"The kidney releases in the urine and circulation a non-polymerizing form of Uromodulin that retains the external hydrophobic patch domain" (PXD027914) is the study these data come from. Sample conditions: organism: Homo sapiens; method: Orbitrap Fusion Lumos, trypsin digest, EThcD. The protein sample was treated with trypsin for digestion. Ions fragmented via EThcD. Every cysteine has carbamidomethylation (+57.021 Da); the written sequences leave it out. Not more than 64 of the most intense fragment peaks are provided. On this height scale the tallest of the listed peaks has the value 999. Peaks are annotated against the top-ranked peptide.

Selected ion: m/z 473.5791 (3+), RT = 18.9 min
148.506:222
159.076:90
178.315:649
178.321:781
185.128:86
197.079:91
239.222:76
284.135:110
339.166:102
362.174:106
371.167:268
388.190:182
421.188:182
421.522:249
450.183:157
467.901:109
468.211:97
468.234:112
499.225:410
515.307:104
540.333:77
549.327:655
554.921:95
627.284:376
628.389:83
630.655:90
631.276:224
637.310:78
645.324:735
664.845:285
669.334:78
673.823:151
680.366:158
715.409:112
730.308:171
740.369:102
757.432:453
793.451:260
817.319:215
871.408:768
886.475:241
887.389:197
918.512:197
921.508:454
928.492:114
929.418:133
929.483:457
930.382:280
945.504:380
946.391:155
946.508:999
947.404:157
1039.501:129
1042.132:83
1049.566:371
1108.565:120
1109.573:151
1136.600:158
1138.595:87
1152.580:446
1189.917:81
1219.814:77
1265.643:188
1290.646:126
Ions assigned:
m/z 284.135: c2+
m/z 362.174: b6++
m/z 371.167: c3+
m/z 467.901: precursor-NH3+++
m/z 468.234: precursor-NH3+++ M+1
m/z 499.225: c4+
m/z 549.327: z5+
m/z 627.284: c5+
m/z 645.324: c11++
m/z 680.366: z6+
m/z 740.369: c6+
m/z 793.451: z7+
m/z 871.408: c7+
m/z 921.508: z8+
m/z 1039.501: c9+
m/z 1049.566: z9+
m/z 1136.600: z10+
m/z 1152.580: c10+
m/z 1265.643: z11+
Suggested sequence: HESQQLMAPLHK, high
Calculated mass: 1417.7136 Da
Share of listed intensity explained: 39%
Neutral mass: 1417.715 Da
Order taken from the database: A8-P9